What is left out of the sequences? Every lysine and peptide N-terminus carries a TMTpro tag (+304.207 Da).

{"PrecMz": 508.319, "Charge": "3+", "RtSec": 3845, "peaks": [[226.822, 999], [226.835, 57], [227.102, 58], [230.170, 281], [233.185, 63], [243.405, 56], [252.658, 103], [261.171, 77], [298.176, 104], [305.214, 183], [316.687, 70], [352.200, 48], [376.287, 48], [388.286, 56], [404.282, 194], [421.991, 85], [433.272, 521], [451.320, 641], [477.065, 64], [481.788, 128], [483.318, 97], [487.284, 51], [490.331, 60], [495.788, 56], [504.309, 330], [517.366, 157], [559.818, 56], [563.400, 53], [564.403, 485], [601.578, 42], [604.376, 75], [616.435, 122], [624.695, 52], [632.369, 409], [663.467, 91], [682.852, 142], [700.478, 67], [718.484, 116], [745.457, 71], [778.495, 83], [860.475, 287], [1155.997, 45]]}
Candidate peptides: {"QAQLDVLK": "99%"}
Modifications: only the fixed ones
Chemical formula: C56[13C]14H121N13[15N]4O19
Calculated mass: 1521.9376 Da
Matched intensity: 48%
Cleavages seen: 7 of 7
Protein: FusA/NodT family protein (Bd0707, Q6MPY1)
Neutral mass: 1521.935 Da
Residues the ladder does not order: none
Peaks accounted for: whole tag (305.214), b(1) (433.272), y(1) (451.320), b(2)-NH3 (487.284), b(2) (504.309), y(2) (564.403), a(3) (604.376), b(3) (632.369), y(3) (663.467), b(4) (745.457), y(4) (778.495), b(5) (860.475)

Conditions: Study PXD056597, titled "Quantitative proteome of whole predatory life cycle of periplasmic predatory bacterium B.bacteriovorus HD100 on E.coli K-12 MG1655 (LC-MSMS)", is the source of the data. In terms of species, the sample is from Bdellovibrio bacteriovorus HD100. Recorded for this sample: strain: HD100 and K-12 MG1655; material: cell pellet; genotype: wild type; medium: Ca/HEPES buffer. Protein digestion was performed with trypsin. Instrument of acquisition: Orbitrap Fusion Lumos.